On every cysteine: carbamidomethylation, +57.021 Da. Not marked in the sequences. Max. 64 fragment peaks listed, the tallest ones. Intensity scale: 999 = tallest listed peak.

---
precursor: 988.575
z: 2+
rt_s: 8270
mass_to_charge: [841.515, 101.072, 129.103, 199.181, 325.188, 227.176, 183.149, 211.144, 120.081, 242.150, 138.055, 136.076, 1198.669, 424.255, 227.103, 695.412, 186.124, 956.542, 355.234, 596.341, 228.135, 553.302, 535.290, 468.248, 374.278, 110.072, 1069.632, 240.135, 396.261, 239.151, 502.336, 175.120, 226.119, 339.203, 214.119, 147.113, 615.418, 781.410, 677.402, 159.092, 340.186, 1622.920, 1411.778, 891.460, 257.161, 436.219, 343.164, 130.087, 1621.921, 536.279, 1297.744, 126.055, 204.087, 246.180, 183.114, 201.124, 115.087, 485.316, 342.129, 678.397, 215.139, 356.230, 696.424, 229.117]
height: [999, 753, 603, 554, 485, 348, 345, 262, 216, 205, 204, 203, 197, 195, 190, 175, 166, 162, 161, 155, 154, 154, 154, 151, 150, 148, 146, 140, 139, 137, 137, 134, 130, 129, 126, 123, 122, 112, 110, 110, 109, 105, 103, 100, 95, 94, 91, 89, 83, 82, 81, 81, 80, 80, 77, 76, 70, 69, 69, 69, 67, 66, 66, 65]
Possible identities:
* LLQPLNVEIDPEIQKVK (firm, 99%)
Modifications: none
Elemental formula: C90H154N22O27
Taxon: Homo sapiens
Stretches of unproven order: P4-L5, P11-E12
Peak identities: 101.072: imm Q, 129.103: y1-H2O, 130.087: y1-NH3, 147.113: y1, 199.181: a2, 227.176: b2, 246.180: y2, 325.188: internal PLN, 339.203: internal LQP, 340.186: internal PEI, 342.129: internal DPE, 343.164: internal NVE, 355.234: b3, 356.230: internal QKV, 374.278: y3, 424.255: internal PLNV, 468.248: internal PEIQ, 502.336: y4, 553.302: internal PLNVE, 596.341: internal PEIQK, 615.418: y5, 695.412: internal PEIQKV, 841.515: y7, 956.542: y8, 1069.632: y9, 1198.669: y10, 1297.744: y11, 1411.778: y12, 1621.921: y14, 1622.920: y14 isotope

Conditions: organism=Homo sapiens. Sample conditions: material: peripheral blood mononuclear cells; treatment: inflammatory stimulation plus dexamethasone; extract: cytoplasmic proteins. Fragment ions were generated by HCD.